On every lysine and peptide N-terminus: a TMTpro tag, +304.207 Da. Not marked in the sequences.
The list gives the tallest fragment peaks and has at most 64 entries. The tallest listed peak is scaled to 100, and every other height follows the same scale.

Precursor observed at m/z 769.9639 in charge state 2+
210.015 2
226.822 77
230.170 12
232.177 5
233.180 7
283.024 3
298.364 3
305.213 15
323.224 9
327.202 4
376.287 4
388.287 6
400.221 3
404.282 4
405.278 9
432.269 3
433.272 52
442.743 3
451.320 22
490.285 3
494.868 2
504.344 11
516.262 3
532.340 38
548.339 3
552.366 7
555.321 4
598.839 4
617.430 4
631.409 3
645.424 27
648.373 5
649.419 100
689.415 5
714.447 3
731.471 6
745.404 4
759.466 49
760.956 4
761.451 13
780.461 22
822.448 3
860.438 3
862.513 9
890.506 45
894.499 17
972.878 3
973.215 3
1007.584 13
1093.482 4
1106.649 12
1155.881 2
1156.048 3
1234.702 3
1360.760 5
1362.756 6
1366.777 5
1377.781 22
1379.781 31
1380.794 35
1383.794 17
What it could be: {"QVLNMPTK": 0.99}
Modified residues: only the fixed ones; Error: -1.0 ppm; Explained intensity: 60%; Cleavages seen: 7 of 7; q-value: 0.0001; Measured neutral mass: 1537.913 Da; Residues the ladder does not order: none
Explained peaks:
210.015 2 n/a
226.822 77 n/a
230.170 12 n/a
232.177 5 n/a
233.180 7 n/a
283.024 3 n/a
298.364 3 n/a
305.213 15 intact tag
323.224 9 n/a
327.202 4 VLN internal
376.287 4 n/a
388.287 6 n/a
400.221 3 n/a
404.282 4 n/a
405.278 9 a1
432.269 3 n/a
433.272 52 b1
442.743 3 n/a
451.320 22 y1
490.285 3 n/a
494.868 2 n/a
504.344 11 a2
516.262 3 n/a
532.340 38 b2
548.339 3 n/a
552.366 7 y2
555.321 4 n/a
598.839 4 n/a
617.430 4 a3
631.409 3 y3-H2O
645.424 27 b3
648.373 5 n/a
649.419 100 y3
689.415 5 n/a
714.447 3 n/a
731.471 6 a4
745.404 4 n/a
759.466 49 b4
760.956 4 parent-H2O 2+
761.451 13 parent-NH3 2+
780.461 22 y4
822.448 3 n/a
860.438 3 n/a
862.513 9 a5
890.506 45 b5
894.499 17 y5
972.878 3 n/a
973.215 3 n/a
1007.584 13 y6
1093.482 4 n/a
1106.649 12 y7
1155.881 2 n/a
1156.048 3 n/a
1234.702 3 n/a
1360.760 5 n/a
1362.756 6 n/a
1366.777 5 n/a
1377.781 22 n/a
1379.781 31 n/a
1380.794 35 n/a
1383.794 17 n/a

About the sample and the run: The digestion used trypsin. Source instrument: Orbitrap Fusion Lumos.